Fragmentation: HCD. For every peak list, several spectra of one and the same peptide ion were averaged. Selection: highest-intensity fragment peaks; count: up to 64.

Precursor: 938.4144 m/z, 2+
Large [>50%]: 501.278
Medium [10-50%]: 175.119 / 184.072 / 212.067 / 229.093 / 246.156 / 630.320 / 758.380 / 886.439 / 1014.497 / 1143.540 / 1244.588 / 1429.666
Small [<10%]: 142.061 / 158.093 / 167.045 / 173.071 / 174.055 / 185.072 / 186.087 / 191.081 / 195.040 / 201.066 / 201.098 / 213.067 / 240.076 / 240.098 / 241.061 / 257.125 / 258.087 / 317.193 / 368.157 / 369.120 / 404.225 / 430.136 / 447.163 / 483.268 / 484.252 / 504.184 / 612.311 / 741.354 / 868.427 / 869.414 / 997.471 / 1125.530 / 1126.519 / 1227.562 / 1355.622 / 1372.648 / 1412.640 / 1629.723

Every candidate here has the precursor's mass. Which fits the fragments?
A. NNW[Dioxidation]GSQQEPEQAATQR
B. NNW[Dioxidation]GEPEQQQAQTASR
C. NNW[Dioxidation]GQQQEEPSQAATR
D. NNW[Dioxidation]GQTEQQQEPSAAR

D
Matched fragment ions of the b and y series: 7 for A, 6 for B, 7 for C and 16 for D.

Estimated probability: 99%
Annotation: 175.119: y1 | 246.156: y2 | 317.193: y3 | 404.225: y4 | 501.278: y5 | 630.320: y6 | 758.380: y7 | 886.439: y8 | 1014.497: y9 | 1143.540: y10 | 1244.588: y11 | 1372.648: y12 | 1429.666: y13 | 229.093: b2 | 447.163: b3 | 504.184: b4 | 158.093: y1-NH3 | 483.268: y5-H2O | 484.252: y5-NH3 | 612.311: y6-H2O | 741.354: y7-NH3 | 868.427: y8-H2O | 869.414: y8-NH3 | 997.471: y9-NH3 | 1125.530: y10-H2O | 1126.519: y10-NH3 | 1227.562: y11-NH3 | 1355.622: y12-NH3 | 1412.640: y13-NH3 | 1629.723: y14-H2O | 212.067: b2-NH3 | 430.136: b3-NH3 | 201.098: a2 | 186.087: int GQ | 257.125: int QQ | 213.067: b2-NH3 M+1